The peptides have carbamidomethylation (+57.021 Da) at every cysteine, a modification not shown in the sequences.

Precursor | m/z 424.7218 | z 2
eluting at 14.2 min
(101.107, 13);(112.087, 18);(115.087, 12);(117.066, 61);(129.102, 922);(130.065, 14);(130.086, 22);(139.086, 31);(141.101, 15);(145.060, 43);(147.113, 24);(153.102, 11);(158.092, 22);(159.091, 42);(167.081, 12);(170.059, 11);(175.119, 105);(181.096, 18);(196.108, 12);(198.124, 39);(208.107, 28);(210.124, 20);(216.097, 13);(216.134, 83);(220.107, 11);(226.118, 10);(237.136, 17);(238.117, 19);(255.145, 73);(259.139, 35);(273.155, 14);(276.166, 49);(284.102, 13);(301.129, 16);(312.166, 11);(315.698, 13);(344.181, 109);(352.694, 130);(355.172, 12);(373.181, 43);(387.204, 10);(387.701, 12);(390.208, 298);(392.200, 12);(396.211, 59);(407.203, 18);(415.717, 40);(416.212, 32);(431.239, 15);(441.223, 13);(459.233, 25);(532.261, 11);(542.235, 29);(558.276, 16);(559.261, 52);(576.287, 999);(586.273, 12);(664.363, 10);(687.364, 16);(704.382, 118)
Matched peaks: {"y1": 175.119, "y2": 276.166, "y3": 390.208, "y4": 576.287, "y5": 704.382, "y5^2": 352.694, "y6^2": 396.211, "b2": 145.060, "b3": 273.155, "b4": 459.233, "y1-17": 158.092, "y2-17": 259.139, "y3-17": 373.181, "y4-18": 558.276, "y4-17": 559.261, "y5-17^2": 344.181, "y6-18^2": 387.204, "y6-17^2": 387.701, "b3-18": 255.145, "b4-18": 441.223, "a2": 117.066, "a4": 431.239, "prec-18^2": 415.717, "prec-17^2": 416.212, "SK-18 internal": 198.124, "NT internal": 216.097, "SK internal": 216.134, "WN internal": 301.129, "imm K": 101.107, "imm R-17": 112.087, "imm W": 159.091}
Leading candidate: GSKWNTR [very high]
Modifications: none; Elemental formula: C36H57N13O11; Bond coverage: 6 of 6; Species: Homo sapiens; Order not shown by the fragments: none

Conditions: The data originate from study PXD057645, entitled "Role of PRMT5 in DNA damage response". The sample analysed here came from Homo sapiens. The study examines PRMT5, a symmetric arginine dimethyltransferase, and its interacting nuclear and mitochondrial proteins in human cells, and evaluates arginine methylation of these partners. Cleaved with trypsin. MS instrument: Orbitrap Exploris 240 | fragmentation: HCD.